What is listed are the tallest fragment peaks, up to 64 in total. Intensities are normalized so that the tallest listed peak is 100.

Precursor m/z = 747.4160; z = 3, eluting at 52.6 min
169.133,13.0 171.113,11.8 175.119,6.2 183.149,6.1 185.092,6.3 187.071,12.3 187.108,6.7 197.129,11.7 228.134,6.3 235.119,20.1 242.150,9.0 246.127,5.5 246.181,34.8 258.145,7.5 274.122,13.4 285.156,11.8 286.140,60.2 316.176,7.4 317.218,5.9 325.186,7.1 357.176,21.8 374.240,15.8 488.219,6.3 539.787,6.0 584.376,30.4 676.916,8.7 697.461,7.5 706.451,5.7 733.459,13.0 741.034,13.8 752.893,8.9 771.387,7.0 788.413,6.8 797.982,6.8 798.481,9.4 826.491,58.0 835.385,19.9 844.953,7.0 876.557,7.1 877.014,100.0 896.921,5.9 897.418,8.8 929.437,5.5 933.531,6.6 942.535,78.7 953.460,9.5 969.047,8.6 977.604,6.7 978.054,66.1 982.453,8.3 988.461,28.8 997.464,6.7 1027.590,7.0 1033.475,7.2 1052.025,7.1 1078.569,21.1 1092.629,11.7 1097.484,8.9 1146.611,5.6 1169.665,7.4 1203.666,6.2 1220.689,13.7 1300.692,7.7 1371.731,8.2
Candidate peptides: {"ADVAMTGEITLRGEVLPIGGLK": 0.99}
Precursor mass error: +0.7 ppm
Bond coverage: 12 of 21
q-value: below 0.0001
Source protein: Lon protease (lon, Q0KBK2)
Location: 702-723
Taxon: Cupriavidus necator
Observed mass: 2239.226 Da
Stretches of unproven order: A1-D2, T10-V15, P17-I18, G20-K22
Matched peaks: y3 317.22, y4 374.24, y6 584.38, y7 697.46, y13++ 676.92, y14++ 733.46, y15++ 797.98, y16++ 826.49, y17++ 877.01, y18++ 942.54, y19++ 978.05, y20++ 1027.59, b2 187.07, b3 286.14, b4 357.18, b5 488.22, y18-H2O++ 933.53, y19-H2O++ 969.05, a3 258.15, internal-VA 171.11, internal-IGG 228.13, internal-PIGG 325.19, y15++ 13C 798.48

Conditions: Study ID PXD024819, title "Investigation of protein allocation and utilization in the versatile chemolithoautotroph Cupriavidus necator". The biological material was derived from Cupriavidus necator H16. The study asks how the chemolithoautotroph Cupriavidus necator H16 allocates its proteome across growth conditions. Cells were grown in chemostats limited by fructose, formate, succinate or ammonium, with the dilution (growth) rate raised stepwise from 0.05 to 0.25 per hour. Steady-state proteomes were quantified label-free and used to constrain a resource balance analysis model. Sample conditions: strain: H16 (DSM 428); genome: GCA_000009285.2; material: whole cells; setting: chemostat steady state; medium: minimal medium, ammonium limitation (fructose carbon source); dilution rate: 0.20 per hour. Digestion enzyme: trypsin. Instrument: Q Exactive HF; fragmentation: HCD.